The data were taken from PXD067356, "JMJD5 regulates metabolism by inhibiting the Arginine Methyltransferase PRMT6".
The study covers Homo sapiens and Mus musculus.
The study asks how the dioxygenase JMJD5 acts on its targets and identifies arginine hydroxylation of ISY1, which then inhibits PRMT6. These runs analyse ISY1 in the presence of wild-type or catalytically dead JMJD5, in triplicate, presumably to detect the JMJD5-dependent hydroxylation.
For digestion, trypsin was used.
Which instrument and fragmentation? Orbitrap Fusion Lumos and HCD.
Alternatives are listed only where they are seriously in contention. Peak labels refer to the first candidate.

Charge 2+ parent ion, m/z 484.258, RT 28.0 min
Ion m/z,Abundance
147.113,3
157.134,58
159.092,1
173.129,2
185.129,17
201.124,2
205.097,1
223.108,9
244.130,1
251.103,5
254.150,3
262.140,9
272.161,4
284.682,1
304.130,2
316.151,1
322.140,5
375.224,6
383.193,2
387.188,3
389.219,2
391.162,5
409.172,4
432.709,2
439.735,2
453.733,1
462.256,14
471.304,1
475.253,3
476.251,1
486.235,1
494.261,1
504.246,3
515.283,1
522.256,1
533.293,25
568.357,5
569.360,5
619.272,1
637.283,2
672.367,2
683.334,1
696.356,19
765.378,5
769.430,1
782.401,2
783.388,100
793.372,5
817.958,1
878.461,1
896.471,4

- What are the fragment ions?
  y1 = 147.113, y2 = 262.140, y3 = 375.224, y4 = 462.256, y5 = 533.293, y6 = 696.356, y7 = 783.388, y8 = 896.471, b2 = 185.129, b3 = 272.161, y2-H2O = 244.130, y5-H2O = 515.283, y7-H2O = 765.378, y7-H2O^2 = 383.193, y8-H2O = 878.461, y8-H2O^2 = 439.735, b3-H2O = 254.150, a2 = 157.134, prec-H2O^2 = 475.253, int. LS-CO = 173.129, int. LS = 201.124, int. SY-CO = 223.108, int. SY = 251.103, int. SYA-H2O = 304.130, int. SLD = 316.151, int. SYA = 322.140, int. ASLD = 387.188, int. SYAS = 409.172

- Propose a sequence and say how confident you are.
    ALSYASLDK | 99%

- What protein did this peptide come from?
  Rapamycin-insensitive companion of mTOR (RICTOR, Q6R327, Homo sapiens), residues 1383 to 1391 (other genes whose proteins hold it: 1).

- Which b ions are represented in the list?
  b2 and b3.

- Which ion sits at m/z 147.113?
  The peak at m/z 147.113 is y1: the last residue (K), charge 1+.

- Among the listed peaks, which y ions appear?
  y1, y2, y3, y4, y5, y6, y7 and y8.